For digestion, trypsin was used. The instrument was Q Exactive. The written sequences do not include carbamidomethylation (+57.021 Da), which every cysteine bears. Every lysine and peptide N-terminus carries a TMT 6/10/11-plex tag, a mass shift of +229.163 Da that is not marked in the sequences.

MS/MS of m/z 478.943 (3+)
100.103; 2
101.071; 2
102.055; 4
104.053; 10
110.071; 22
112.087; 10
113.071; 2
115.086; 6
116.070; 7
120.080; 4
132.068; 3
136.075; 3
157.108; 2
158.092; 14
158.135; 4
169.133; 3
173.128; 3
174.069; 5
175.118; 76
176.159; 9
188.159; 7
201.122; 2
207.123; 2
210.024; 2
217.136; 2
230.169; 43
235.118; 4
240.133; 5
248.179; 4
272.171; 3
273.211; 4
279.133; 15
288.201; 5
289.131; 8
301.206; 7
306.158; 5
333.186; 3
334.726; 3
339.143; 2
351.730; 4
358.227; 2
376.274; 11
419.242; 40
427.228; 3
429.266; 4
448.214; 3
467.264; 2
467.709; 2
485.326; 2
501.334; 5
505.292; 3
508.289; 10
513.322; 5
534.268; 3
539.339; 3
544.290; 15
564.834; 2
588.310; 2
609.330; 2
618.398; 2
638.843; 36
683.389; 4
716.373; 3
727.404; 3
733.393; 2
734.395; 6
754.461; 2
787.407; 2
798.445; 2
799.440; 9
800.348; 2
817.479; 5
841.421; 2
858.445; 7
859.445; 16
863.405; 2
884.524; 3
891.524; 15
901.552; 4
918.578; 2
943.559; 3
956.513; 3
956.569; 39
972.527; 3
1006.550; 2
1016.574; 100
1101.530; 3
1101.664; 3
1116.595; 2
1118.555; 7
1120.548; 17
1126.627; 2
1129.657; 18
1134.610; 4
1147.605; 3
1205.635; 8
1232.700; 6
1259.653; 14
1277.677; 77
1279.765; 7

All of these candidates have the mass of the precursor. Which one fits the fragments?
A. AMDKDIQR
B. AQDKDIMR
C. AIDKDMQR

Answer: B, AQDKDIMR. The b and y ion matches total 3 for A, 13 for B and 3 for C.

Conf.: firm, 99%
Ion assignments:
ion	m/z
imm. Q	101.071
imm. M	104.053
imm. R-NH3	112.087
y1-H2O+	157.108
y1-NH3+	158.092
y1+	175.118
cleaved tag	230.169
a1+	273.211
y2-NH3+	289.131
b1+	301.206
y2+	306.158
y3+	419.242
b2+	429.266
y4+	534.268
b3+	544.290
int(QDKD)	716.373
b4-NH3+	884.524
y5+	891.524
b4+	901.552
y6+	1006.550
b5+	1016.574
a6+	1101.664
y7-H2O+	1116.595
b6+	1129.657
y7+	1134.610